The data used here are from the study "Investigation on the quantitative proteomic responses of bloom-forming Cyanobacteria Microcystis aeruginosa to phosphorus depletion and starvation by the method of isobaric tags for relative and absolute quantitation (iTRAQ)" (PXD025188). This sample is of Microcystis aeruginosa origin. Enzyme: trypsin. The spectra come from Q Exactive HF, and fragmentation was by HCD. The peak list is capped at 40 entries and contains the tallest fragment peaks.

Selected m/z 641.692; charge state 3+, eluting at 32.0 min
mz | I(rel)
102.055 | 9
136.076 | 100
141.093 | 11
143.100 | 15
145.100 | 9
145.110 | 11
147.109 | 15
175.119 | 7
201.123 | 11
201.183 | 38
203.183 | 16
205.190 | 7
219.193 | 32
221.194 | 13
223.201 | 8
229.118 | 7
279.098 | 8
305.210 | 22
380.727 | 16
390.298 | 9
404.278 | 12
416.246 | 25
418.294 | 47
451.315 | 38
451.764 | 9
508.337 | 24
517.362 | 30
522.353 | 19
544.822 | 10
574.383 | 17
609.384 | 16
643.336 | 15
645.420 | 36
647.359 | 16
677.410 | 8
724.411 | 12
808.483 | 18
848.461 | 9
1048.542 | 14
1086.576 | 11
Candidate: [+304.2054]-IVGAYYDLDTGK[+304.2054] 99%
Modifications: an iTRAQ 8-plex tag on the N-terminus and an iTRAQ 8-plex tag on K12 | Elemental formula: C74[13C]14H139N19[15N]2O26 | Theoretical neutral mass: 1922.0611 Da | Share of listed intensity explained: 54% | Backbone bonds with an ion: 10 of 11 | Protein: carbonic anhydrase (ecaB, B0JV01) | Residues: 226-237 | Measured neutral mass: 1922.054 Da | Stretches of unproven order: Y6-D7
Fragment annotation: 136.08 = Imm-Y, 201.12 = int. DL-CO, 229.12 = int. DL, 279.10 = int. YD, 305.21 = tag ion, 390.30 = a1+, 418.29 = b1+, 451.32 = y1+, 508.34 = y2+, 517.36 = b2+, 574.38 = b3+, 609.38 = y3+, 645.42 = b4+, 724.41 = y4+, 808.48 = b5+, 1086.58 = b7+